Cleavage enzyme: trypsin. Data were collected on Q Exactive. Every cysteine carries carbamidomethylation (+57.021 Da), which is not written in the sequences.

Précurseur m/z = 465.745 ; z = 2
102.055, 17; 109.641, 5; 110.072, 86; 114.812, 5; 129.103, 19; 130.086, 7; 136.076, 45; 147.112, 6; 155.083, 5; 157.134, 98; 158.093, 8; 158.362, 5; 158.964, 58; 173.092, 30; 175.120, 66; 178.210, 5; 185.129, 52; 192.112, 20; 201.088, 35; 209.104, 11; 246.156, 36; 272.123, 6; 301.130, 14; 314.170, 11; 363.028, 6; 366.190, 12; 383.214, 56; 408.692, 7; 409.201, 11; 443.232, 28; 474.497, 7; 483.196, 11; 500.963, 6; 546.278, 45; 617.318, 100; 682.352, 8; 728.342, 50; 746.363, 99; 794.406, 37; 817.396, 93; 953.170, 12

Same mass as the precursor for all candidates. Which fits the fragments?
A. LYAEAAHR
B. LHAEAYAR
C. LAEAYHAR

C, LAEAYHAR. Count the b and y ions that match: 4 for A, 4 for B and 10 for C.

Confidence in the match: 99%
What each peak is:
m/z 175.120: y1
m/z 246.156: y2
m/z 383.214: y3
m/z 546.278: y4
m/z 617.318: y5
m/z 746.363: y6
m/z 817.396: y7
m/z 409.201: y7^2
m/z 185.129: b2
m/z 314.170: b3
m/z 158.093: y1-NH3
m/z 366.190: y3-NH3
m/z 728.342: y6-H2O
m/z 157.134: a2
m/z 173.092: internal-AE-CO
m/z 201.088: internal-AE
m/z 209.104: internal-HA
m/z 272.123: internal-AEA
m/z 301.130: internal-YH
m/z 102.055: Imm-E
m/z 110.072: Imm-H
m/z 136.076: Imm-Y